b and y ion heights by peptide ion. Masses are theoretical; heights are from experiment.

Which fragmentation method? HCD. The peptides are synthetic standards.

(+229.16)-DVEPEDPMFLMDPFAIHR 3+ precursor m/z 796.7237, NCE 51
175.1190 39 y1
312.1779 11 y2
322.1874 4 y5++
345.1971 81 b1
425.2619 4 y3
444.2656 47 b2
496.2990 6 y4
573.3082 100 b3
643.3674 6 y5
670.3609 5 b4
740.4202 32 y6
799.4035 9 b5
914.4305 49 b6
1142.5237 1 b8

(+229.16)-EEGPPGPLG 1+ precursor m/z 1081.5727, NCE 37
189.1234 2 y2
286.1761 22 y3
343.1976 8 y4
359.2128 58 b1
440.2504 36 y5
488.2554 73 b2
537.3031 88 y6
545.2769 100 b3
594.3246 6 y7
642.3297 74 b4
739.3824 9 b5
796.4039 32 b6
893.4566 4 b7
1006.5406 6 b8

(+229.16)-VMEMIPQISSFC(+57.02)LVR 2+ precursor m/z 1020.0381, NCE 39
175.1190 32 y1
274.1874 4 y2
329.2386 61 b1
387.2714 5 y3
460.2791 29 b2
547.3021 4 y4
589.3217 97 b3
603.8186 1 y10++
694.3705 4 y5
720.3622 100 b4
781.4025 4 y6
833.4462 60 b5
868.4346 8 y7
981.5186 5 y8
1058.5576 7 b7
1109.5771 3 y9
1171.6416 2 b8
1206.6300 66 y10
1319.7140 8 y11
1450.7545 7 y12
1579.7971 3 y13
1710.8375 5 y14